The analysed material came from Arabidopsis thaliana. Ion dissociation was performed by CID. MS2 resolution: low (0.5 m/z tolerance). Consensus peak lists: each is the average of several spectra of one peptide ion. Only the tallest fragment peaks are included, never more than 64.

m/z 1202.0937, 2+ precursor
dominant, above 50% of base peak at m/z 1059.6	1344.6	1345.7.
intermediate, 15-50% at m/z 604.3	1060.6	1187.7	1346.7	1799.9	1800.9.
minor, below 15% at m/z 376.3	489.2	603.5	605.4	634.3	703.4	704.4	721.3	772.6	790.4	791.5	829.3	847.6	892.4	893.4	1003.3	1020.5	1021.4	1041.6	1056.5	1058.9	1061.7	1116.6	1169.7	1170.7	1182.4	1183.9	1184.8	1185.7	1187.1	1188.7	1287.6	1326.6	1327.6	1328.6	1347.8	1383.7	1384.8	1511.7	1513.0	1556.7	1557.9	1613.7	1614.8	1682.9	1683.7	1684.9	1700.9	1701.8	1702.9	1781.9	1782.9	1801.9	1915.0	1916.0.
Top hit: [iTRAQ8plex]-AIDVSGPDGAPVQGNSGGGSSGGR
Probability correct: 0.99
Modified residues: an iTRAQ 8-plex tag on the N-terminus | Chemical formula: C90[13C]7H159N32[15N]O38 | Calculated mass: 2402.1729 Da | Residues the ladder does not order: A1-I2, P7-D8, P11-V12, G14-N15, G17-R24
Assigned peaks: 489.2 is b2 | 604.3 is b3 | 605.4 is b3 13C | 634.3 is y8 | 703.4 is b4 | 704.4 is b4 13C | 721.3 is y9 | 772.6 is b5-H2O | 790.4 is b5 | 791.5 is b5 13C | 847.6 is b6 | 892.4 is y11 | 893.4 is y11 13C | 1020.5 is y12 | 1041.6 is b8-H2O | 1059.6 is b8 | 1060.6 is b8 13C | 1116.6 is b9 | 1169.7 is b10-H2O | 1187.7 is b10 | 1188.7 is b10 13C | 1287.6 is y15 | 1326.6 is y16-H2O | 1327.6 is y16-NH3 | 1328.6 is y16-NH3 13C | 1344.6 is y16 | 1345.7 is y16 13C | 1383.7 is b12 | 1384.8 is b12 13C | 1511.7 is b13 | 1556.7 is y18 | 1557.9 is y18 13C | 1613.7 is y19 | 1614.8 is y19 13C | 1700.9 is y20 | 1701.8 is y20 13C | 1781.9 is y21-H2O | 1799.9 is y21 | 1800.9 is y21 13C | 1915.0 is y22 | 1916.0 is y22 13C